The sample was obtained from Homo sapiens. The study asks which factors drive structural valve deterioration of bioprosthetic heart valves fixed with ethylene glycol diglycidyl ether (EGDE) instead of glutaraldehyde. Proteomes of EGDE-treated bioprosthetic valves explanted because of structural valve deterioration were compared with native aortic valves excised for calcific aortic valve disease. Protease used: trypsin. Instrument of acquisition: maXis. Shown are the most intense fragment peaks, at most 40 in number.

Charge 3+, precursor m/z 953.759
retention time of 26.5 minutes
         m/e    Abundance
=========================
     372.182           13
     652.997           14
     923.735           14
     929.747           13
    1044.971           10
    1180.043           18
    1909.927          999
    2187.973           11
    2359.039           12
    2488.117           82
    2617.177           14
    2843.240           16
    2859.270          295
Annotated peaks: 1044.971 = y17 2+ | 2187.973 = y18 +V | 2359.039 = y20 +GN | 1180.043 = y20 2+ | 2488.117 = y21 +E | 2859.270 = precursor
Suggested sequence: (cam)-WQEGNVFSC(cam)SVMHEALHNHYTQK [0.35]
Measured neutral mass: 2858.255 Da